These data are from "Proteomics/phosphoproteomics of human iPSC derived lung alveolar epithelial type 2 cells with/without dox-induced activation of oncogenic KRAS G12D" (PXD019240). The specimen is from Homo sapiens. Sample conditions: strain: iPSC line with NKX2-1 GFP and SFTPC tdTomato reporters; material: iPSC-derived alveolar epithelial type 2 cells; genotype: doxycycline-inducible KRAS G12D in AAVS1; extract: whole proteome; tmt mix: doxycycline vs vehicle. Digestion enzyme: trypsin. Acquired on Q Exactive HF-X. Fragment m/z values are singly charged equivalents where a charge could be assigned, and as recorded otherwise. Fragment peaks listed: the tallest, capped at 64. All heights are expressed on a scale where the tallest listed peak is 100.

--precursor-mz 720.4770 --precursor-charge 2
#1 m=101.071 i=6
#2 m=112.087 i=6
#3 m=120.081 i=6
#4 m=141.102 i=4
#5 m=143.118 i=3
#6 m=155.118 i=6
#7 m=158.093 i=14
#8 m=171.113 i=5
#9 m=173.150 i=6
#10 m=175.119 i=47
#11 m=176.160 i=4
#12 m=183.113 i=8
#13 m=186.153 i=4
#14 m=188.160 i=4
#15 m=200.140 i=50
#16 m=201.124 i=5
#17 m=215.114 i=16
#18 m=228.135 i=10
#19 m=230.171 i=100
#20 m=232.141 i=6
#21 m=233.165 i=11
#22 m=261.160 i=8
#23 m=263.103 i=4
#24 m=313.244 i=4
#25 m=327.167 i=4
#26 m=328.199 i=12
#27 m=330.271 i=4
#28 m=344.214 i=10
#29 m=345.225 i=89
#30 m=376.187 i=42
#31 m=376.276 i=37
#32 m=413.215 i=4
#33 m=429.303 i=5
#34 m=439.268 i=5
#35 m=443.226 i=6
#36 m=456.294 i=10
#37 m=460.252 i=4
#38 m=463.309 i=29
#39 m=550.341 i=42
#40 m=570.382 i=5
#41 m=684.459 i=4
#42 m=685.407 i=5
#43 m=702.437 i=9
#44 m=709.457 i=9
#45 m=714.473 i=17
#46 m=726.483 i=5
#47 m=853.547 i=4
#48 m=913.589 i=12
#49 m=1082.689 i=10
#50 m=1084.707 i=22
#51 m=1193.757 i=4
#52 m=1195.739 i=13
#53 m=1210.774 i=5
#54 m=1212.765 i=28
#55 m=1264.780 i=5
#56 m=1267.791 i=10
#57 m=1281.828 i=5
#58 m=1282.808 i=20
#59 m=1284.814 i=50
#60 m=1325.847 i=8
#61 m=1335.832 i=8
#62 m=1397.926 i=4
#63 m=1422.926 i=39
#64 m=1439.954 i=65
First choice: [TMT6plex]-NIIRPQLK[TMT6plex] [probable]
Formula: C60[13C]8H120N16[15N]2O15
Calculated mass: 1438.9390 Da
Precursor error: +0.3 ppm
Share of listed intensity explained: 27%
Taxon: Homo sapiens
Fragment matches:
ion	m/z
tag ion	230.171
precursor	1439.954
y1	376.276
y4	714.473
b1	344.214
b4-NH3	709.457
imm(Q)	101.071
imm(R-NH3)	112.087
b4	726.483
b3	570.382
a2	429.303
y5-NH3	853.547